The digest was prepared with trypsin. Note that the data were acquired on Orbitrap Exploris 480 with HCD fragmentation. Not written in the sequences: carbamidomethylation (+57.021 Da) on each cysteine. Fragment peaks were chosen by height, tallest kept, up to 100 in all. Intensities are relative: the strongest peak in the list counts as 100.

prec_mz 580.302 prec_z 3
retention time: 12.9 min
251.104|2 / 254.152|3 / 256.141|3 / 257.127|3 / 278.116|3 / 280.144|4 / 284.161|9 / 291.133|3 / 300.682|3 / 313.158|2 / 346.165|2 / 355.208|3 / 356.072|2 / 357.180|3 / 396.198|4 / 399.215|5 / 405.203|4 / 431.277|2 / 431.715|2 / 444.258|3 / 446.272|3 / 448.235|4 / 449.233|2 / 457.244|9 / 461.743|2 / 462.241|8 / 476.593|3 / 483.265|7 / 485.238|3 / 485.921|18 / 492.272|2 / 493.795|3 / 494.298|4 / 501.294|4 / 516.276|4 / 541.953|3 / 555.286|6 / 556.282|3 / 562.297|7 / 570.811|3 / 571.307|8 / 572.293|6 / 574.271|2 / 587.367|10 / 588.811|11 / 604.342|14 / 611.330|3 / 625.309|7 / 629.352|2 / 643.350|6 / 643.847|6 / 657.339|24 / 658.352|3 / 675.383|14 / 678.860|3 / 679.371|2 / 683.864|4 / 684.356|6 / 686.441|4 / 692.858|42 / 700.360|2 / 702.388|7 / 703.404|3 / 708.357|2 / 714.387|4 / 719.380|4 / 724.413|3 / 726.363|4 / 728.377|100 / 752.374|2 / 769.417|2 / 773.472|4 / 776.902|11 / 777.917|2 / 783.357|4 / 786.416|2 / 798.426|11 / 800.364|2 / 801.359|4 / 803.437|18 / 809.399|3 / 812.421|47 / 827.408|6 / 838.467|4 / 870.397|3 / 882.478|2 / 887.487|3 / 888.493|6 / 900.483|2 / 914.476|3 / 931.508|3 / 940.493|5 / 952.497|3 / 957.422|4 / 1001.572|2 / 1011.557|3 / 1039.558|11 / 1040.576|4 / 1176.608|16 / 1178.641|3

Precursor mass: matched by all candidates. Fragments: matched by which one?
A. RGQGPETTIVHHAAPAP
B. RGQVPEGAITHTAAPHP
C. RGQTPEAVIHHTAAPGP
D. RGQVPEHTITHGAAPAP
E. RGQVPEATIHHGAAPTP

A fits best.

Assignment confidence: 0.99
What each peak is:
HAA internal 280.144
y3 284.161
b6^2 313.158
HHA internal 346.165
b4 399.215
b8-H2O^2 405.203
b9-H2O^2 461.743
b9-NH3^2 462.241
b11^2 588.811
b6 625.309
b12^2 657.339
b13-H2O^2 683.864
b13-NH3^2 684.356
b13^2 692.858
y7 700.360
b14-H2O^2 719.380
b7 726.363
b14^2 728.377
b15^2 776.902
b8-H2O 809.399
b16^2 812.421
b8 827.408
b9 940.493
a10 1011.557
b10 1039.558
b11 1176.608